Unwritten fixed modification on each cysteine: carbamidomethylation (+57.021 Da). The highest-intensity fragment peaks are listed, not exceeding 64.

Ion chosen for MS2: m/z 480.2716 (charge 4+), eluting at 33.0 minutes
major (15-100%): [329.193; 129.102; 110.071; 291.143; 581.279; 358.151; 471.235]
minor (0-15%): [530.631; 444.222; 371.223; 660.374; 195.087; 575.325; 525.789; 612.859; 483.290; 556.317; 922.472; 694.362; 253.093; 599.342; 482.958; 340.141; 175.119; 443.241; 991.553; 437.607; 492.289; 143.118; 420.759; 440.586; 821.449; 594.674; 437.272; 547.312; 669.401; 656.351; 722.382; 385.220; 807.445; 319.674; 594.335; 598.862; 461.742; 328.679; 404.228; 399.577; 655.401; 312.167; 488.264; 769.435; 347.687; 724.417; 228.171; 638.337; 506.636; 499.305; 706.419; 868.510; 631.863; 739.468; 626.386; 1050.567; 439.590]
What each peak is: [(175.119, "y1"), (329.193, "y3"), (444.222, "y4"), (581.279, "y5"), (291.143, "y5²⁺"), (694.362, "y6"), (347.687, "y6²⁺"), (807.445, "y7"), (404.228, "y7²⁺"), (922.472, "y8"), (461.742, "y8²⁺"), (1050.567, "y9"), (525.789, "y9²⁺"), (575.325, "y10²⁺"), (631.863, "y11²⁺"), (660.374, "y12²⁺"), (440.586, "y12³⁺"), (724.417, "y13²⁺"), (594.335, "y16³⁺"), (195.087, "b2"), (358.151, "b3"), (471.235, "b4"), (656.351, "b6"), (328.679, "b6²⁺"), (769.435, "b7"), (385.220, "b7²⁺"), (868.510, "b8"), (556.317, "b10²⁺"), (612.859, "b11²⁺"), (669.401, "b12²⁺"), (492.289, "b13³⁺"), (530.631, "b14³⁺"), (312.167, "y3-NH3"), (340.141, "b3-H2O"), (638.337, "b6-H2O"), (319.674, "b6-H2O²⁺"), (547.312, "b10-H2O²⁺"), (443.241, "a4"), (228.171, "int(VK)"), (253.093, "int(HD)"), (110.071, "Imm-H"), (594.674, "y16³⁺ isotope")]
Peptide: HGYIKGIVKDIIHDPGR, probability 99%
Molecular formula: C87H140N26O23
Calculated monoisotopic mass: 1917.0585 Da
Matched intensity: 76%
Taxon: Homo sapiens
Precursor neutral mass: 1917.057 Da
Residues the ladder does not order: P15-G16

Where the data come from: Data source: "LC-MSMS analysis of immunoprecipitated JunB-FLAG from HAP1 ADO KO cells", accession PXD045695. The sample analysed here came from Homo sapiens. Digestion was done with trypsin. Acquisition details: instrument Orbitrap Eclipse, fragmentation HCD.